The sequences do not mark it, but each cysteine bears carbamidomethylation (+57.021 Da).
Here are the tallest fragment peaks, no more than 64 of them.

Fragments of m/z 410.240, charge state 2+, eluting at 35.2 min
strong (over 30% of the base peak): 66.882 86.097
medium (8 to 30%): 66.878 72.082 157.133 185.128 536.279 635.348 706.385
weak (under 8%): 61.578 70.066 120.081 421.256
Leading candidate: IAVDFVR (0.99)
PTMs: none | Matched intensity: 69% | Backbone bonds with an ion: 4 of 6 | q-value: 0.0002 | Protein match: DUF885 domain-containing protein (CCNA_03382, A0A0H3CCY9) | Residues: 34-40 | Species: Caulobacter vibrioides
Identified fragments:
72.082	immonium V
86.097	immonium L/I
120.081	immonium F
157.133	a2
185.128	b2
421.256	y3
536.279	y4
635.348	y5
706.385	y6

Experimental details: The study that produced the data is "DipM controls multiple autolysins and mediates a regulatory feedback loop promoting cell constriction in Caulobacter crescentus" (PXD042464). organism=Caulobacter vibrioides. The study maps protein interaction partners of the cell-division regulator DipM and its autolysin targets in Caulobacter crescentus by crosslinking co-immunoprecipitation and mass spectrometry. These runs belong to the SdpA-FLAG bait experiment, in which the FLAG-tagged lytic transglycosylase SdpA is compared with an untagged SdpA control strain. Peptides were generated by digestion with trypsin. Fragment spectra were generated by HCD and measured on Q Exactive Plus.